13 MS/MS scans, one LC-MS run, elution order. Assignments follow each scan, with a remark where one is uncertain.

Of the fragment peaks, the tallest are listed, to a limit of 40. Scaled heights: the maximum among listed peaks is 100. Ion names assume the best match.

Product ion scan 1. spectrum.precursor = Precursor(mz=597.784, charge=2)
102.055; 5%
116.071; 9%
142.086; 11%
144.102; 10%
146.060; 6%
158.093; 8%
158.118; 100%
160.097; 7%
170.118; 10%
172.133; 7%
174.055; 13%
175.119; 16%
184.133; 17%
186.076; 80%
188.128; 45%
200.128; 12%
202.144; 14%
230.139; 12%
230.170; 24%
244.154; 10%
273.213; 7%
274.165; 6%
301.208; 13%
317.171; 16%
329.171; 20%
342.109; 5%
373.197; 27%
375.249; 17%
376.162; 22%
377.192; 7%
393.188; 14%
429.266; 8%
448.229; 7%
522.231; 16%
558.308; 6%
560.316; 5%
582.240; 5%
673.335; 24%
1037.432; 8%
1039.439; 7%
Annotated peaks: 175.119 y1; 393.188 y2; 522.231 y3; 301.208 b1; 429.266 b2; 558.308 b3; 673.335 b4; 158.093 y1-NH3; 376.162 y2-NH3; 273.213 a1; 102.055 imm. E; 230.170 cleaved tag
What it could be:
1. [+229.1629]-AQEDEW[+31.9898]R: high, 90%
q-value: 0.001

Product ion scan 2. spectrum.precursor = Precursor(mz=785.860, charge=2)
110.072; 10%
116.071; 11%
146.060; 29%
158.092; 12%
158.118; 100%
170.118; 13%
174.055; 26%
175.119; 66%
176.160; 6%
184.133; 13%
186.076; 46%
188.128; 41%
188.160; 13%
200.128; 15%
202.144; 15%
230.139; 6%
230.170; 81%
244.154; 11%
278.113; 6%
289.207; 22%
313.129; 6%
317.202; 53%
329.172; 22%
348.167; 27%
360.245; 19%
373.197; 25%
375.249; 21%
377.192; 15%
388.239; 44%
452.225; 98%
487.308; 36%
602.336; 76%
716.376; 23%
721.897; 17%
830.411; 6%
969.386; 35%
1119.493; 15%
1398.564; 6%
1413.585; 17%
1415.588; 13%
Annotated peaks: 175.119 y1; 452.225 y3; 969.386 y7; 317.202 b1; 388.239 b2; 487.308 b3; 602.336 b4; 716.376 b5; 1119.493 b8; 158.092 y1-NH3; 348.167 y2-NH3; 289.207 a1; 360.245 a2; 278.113 internal-SW[+3.9949]; 230.170 cleaved tag
What it could be:
1. [+229.1629]-SAVDNC[+57.0215]QDSW[+3.9949]R: high, 90%
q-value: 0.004

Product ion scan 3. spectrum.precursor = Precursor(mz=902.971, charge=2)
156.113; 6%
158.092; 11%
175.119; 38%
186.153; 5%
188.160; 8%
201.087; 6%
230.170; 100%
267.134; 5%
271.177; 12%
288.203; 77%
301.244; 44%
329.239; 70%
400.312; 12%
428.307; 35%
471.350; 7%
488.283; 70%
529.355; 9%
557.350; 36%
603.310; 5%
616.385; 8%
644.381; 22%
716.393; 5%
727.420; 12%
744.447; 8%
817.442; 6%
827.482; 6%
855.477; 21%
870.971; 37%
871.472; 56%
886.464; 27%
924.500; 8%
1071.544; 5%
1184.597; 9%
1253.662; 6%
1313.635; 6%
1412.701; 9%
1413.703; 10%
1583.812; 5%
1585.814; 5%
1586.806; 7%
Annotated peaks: 175.119 y1; 288.203 y2; 488.283 y4; 603.310 y5; 716.393 y6; 817.442 y7; 886.464 y8; 329.239 b1; 428.307 b2; 557.350 b3; 644.381 b4; 158.092 y1-NH3; 271.177 y2-NH3; 1184.597 y11-CH4SO; 1313.635 y12-CH4SO; 1412.701 y13-CH4SO; 727.420 b5-CH4SO; 855.477 b6-CH4SO; 924.500 b7-CH4SO; 1071.544 b8-H2O; 1253.662 b10-CH4SO; 301.244 a1; 400.312 a2; 529.355 a3; 616.385 a4; 870.971 p-CH4SO^2; 201.087 internal-AE; 230.170 cleaved tag; 871.472 p-CH4SO^2 iso1; 1413.703 y13-CH4SO iso1
What it could be:
1. [+229.1629]-VVESM[+15.9949]QS[-18.0106]TLDAEIR: high, 85%
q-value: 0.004

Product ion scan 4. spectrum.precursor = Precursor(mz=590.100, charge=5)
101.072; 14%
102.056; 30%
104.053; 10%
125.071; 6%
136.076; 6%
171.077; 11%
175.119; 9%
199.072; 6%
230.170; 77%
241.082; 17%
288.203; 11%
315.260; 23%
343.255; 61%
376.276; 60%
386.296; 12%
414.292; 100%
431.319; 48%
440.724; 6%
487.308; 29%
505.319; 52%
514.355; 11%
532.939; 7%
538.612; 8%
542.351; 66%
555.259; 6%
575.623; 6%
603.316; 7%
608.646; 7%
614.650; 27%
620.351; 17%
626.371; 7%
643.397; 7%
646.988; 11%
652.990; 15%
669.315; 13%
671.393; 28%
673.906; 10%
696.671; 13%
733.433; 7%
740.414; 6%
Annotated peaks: none made
What it could be: none found

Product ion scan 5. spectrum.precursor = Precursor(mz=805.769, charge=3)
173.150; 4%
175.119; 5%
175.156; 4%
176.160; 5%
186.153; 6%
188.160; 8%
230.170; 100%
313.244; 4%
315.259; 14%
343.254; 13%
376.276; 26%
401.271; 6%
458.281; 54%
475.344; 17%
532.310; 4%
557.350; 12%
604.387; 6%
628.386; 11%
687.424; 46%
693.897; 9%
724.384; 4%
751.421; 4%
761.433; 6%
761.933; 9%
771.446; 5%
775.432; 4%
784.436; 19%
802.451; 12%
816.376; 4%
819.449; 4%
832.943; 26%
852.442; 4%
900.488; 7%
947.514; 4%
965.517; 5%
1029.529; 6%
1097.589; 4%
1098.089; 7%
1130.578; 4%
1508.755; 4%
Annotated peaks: 376.276 y1; 475.344 y2; 604.387 y3; 751.421 y4; 343.254 b1; 458.281 b2; 557.350 b3; 628.386 b4; 771.446 b5; 900.488 b6; 1029.529 b7; 693.897 b8^2; 775.432 b9^2; 832.943 b10^2; 687.424 y4-CH4SO; 802.451 y5-CH4SO; 965.517 y6-CH4SO; 315.259 a1; 784.436 p-CH4SO^3; 230.170 cleaved tag
What it could be:
1. [+229.1629]-IDVAE[+14.0157]EEK[+229.1629]YDM[+15.9949]EVK[+229.1629]: high, 85%
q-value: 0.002

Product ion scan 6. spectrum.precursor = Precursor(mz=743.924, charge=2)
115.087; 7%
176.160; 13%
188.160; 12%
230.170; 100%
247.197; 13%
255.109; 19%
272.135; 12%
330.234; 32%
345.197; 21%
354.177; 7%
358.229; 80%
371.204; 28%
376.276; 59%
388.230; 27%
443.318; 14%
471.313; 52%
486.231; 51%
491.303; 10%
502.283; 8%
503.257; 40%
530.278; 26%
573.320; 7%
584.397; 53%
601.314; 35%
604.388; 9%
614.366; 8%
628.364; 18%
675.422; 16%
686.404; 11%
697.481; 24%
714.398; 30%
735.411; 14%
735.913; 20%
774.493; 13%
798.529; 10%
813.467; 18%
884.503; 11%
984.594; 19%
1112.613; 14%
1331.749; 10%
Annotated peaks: 388.230 y3; 503.257 y4; 358.229 b1; 471.313 b2; 584.397 b3; 697.481 b4; 798.529 b5; 984.594 b7; 628.364 b9^2; 371.204 y3-NH3; 486.231 y4-NH3; 330.234 a1; 443.318 a2; 735.411 p-NH3^2; 272.135 internal-DR; 230.170 cleaved tag; 735.913 p-NH3^2 iso1
What it could be:
1. [+229.1629]-QLLLTADDRVN: very high, 99%
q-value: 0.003

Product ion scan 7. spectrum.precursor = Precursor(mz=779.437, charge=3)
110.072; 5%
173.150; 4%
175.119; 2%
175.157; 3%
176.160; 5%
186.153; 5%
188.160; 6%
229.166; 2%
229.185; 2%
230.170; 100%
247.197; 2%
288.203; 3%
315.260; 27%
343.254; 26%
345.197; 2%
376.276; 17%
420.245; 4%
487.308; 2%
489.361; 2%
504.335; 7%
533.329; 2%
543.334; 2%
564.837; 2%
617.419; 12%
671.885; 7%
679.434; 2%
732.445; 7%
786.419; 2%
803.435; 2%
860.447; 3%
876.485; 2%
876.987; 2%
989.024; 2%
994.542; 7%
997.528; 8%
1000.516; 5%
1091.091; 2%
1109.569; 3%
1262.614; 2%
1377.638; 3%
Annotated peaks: 376.276 y1; 504.335 y2; 617.419 y3; 732.445 y4; 994.542 y6; 1109.569 y7; 876.485 y11^2; 997.528 y13^2; 343.254 b1; 564.837 b6^2; 671.885 b8^2; 860.447 b11^2; 487.308 y2-NH3; 989.024 y13-NH3^2; 315.260 a1; 786.419 internal-P[+15.9949]EGEK[+229.1629]; 230.170 cleaved tag; 876.987 y11^2 iso1
What it could be:
1. [+229.1629]-IP[+15.9949]EGEK[+229.1629]VDFDDIQK[+229.1629]: moderate, 70%

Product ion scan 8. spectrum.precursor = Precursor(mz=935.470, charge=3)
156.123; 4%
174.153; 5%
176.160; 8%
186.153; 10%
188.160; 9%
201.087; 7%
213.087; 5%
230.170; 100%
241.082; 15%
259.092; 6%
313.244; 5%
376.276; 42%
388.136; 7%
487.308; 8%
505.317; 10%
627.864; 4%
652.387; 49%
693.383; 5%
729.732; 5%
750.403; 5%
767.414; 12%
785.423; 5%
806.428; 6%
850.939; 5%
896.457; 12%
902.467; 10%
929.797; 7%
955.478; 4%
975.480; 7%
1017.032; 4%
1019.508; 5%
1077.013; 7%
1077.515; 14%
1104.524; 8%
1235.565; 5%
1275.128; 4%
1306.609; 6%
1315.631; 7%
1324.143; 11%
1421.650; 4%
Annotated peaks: 376.276 y1; 505.317 y2; 652.387 y3; 767.414 y4; 896.457 y5; 785.423 y9^2; 850.939 y10^2; 975.480 b6; 1104.524 b7; 1235.565 b8; 1306.609 b9; 1019.508 b13^2; 1077.013 b14^2; 487.308 y2-H2O; 929.797 p-NH3^3; 201.087 internal-AE; 230.170 cleaved tag; 1077.515 b14^2 iso1
What it could be:
1. [+229.1629]-SAETEK[+100.0160]EMANMK[+229.1629]EDFEK[+229.1629]: high, 85%
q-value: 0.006

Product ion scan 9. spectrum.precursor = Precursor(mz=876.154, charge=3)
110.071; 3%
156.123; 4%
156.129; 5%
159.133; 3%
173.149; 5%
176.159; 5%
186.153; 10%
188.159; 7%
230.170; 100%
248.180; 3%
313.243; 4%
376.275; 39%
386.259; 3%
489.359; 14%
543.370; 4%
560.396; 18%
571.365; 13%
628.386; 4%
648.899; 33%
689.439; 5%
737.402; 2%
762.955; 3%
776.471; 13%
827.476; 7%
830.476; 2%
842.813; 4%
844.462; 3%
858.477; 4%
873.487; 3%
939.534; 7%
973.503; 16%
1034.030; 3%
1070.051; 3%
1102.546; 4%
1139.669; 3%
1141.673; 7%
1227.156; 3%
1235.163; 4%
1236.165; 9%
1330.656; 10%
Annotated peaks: 376.275 y1; 489.359 y2; 560.396 y3; 689.439 y4; 776.471 y5; 939.534 y6; 648.899 y7^2; 762.955 y9^2; 827.476 y10^2; 571.365 b2; 628.386 b3; 858.477 b5; 973.503 b6; 1102.546 b7; 1330.656 b9; 844.462 b10^2; 1034.030 b13^2; 543.370 a2; 830.476 a5; 737.402 internal-K[+229.1629]YSE; 230.170 cleaved tag
What it could be:
1. [+229.1629]-LK[+100.0160]GTEDELDK[+229.1629]YSEALK[+229.1629]: high, 90%
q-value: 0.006

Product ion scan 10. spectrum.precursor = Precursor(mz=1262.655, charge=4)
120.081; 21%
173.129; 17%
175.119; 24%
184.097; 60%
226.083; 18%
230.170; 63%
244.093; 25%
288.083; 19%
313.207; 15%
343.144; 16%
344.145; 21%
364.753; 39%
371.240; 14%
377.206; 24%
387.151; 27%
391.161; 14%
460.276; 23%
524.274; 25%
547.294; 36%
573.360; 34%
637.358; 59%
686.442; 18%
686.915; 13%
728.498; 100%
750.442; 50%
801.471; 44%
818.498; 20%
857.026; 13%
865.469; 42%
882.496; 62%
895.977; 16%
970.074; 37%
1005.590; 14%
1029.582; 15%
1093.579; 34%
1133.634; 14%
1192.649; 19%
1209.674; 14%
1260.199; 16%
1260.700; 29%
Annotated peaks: 175.119 y1; 371.240 y3; 728.498 y4; 364.753 y4^2; 857.026 y11^2; 970.074 y13^2; 1005.590 y14^2; 1209.674 y18^2; 1260.199 y19^2; 377.206 b1; 524.274 b2; 637.358 b3; 750.442 b4; 865.469 b5; 1093.579 b6; 547.294 b6^2; 1192.649 b7; 460.276 b2-CH4SO; 573.360 b3-CH4SO; 686.442 b4-CH4SO; 801.471 b5-CH4SO; 1029.582 b6-CH4SO; 226.083 internal-NE-H2O; 244.093 internal-NE; 288.083 internal-DGD; 344.145 internal-DK[+100.0160]; 387.151 internal-VDGD; 391.161 internal-NEF; 120.081 imm. F; 230.170 cleaved tag; 1260.700 y19^2 iso1
What it could be:
1. [+229.1629]-M[+15.9949]FIIDK[+100.0160]VDGDVC[+57.0215]SLNEFSITGSTYAPEGEVLK[+229.1629]NDK[+229.1629]PVR: low, 40%

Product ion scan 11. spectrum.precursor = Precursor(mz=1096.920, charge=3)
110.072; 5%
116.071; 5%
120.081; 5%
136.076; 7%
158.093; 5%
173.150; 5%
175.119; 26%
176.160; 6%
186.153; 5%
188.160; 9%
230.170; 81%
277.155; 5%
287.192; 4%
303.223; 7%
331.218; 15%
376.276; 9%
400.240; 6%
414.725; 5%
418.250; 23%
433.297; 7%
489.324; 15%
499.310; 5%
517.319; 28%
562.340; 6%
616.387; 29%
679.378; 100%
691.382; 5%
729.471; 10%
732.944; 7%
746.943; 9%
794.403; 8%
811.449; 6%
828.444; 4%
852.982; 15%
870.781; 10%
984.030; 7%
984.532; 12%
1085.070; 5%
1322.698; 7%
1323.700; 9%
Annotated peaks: 175.119 y1; 679.378 y5; 794.403 y6; 1322.698 y12; 331.218 b1; 418.250 b2; 517.319 b3; 616.387 b4; 729.471 b5; 746.943 b9^2; 852.982 b11^2; 984.030 b13^2; 158.093 y1-NH3; 400.240 b2-H2O; 499.310 b3-H2O; 303.223 a1; 489.324 a3; 277.155 internal-YL; 120.081 imm. F; 136.076 imm. Y; 230.170 cleaved tag; 984.532 b13^2 iso1; 1323.700 y12 iso1
What it could be:
1. [+229.1629]-TSVVLSW[+31.9898]TK[+229.1629]PDFDGGSIITDYLVER: low, 40%

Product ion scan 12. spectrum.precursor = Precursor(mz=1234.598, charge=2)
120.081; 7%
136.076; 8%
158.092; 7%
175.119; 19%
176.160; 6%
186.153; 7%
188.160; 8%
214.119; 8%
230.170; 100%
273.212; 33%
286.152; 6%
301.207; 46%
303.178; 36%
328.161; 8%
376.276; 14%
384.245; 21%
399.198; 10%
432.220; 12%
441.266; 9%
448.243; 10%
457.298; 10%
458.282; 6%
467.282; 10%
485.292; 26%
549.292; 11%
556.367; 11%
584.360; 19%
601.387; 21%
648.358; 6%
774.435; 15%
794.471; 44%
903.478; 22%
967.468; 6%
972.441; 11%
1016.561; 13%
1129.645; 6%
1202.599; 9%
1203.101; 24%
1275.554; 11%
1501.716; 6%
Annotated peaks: 175.119 y1; 303.178 y2; 432.220 y3; 972.441 y7; 1275.554 y10; 1501.716 y12; 301.207 b1; 448.243 b2; 549.292 b3; 648.358 b4; 967.468 b6; 158.092 y1-NH3; 286.152 y2-NH3; 384.245 b2-CH4SO; 485.292 b3-CH4SO; 584.360 b4-CH4SO; 774.435 b5-CH4SO; 903.478 b6-CH4SO; 1016.561 b7-CH4SO; 1129.645 b8-CH4SO; 273.212 a1; 1202.599 p-CH4SO^2; 120.081 imm. F; 136.076 imm. Y; 230.170 cleaved tag; 1203.101 p-CH4SO^2 iso1
What it could be:
1. [+229.1629]-AM[+15.9949]TVW[+3.9949]ELISSEYFTEEQR: high, 90%
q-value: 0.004

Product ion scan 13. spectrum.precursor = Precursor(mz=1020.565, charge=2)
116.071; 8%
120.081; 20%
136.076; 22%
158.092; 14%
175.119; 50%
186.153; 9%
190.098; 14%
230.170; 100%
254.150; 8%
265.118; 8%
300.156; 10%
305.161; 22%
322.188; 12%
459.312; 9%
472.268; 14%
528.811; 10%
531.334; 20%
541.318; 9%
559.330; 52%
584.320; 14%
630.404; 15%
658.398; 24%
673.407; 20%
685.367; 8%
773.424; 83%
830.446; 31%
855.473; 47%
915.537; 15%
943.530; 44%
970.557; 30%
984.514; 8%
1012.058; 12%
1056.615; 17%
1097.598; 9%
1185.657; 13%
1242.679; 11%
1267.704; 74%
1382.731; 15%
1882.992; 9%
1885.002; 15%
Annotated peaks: 175.119 y1; 322.188 y2; 584.320 y4; 685.367 y5; 855.473 y7; 984.514 y8; 1097.598 y9; 1267.704 y11; 1382.731 y12; 559.330 b2; 658.398 b3; 773.424 b4; 830.446 b5; 943.530 b6; 1056.615 b7; 528.811 b7^2; 1185.657 b8; 1242.679 b9; 158.092 y1-NH3; 305.161 y2-NH3; 541.318 b2-H2O; 531.334 a2; 630.404 a3; 915.537 a6; 1012.058 p-NH3^2; 265.118 internal-TY; 300.156 internal-LEG; 120.081 imm. F; 136.076 imm. Y; 230.170 cleaved tag
What it could be:
1. [+229.1629]-TK[+100.0160]VDGLLEGLTYVFR: high, 90%
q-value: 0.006

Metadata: Biological source: Mus musculus. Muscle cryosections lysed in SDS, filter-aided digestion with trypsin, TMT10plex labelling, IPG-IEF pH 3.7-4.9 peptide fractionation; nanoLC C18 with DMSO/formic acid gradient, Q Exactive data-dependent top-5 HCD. Recorded for this sample: strain: C57BL/6 background; material: tibialis anterior muscle; health: mixed: healthy and Duchenne muscular dystrophy models; time: 80 weeks of age; multiplexed genotypes: wild type, mdx, mdx52 (3 mice each); fraction: IEF fraction 25. Digestion enzyme: trypsin. Precursors were fragmented using HCD; instrument: Q Exactive.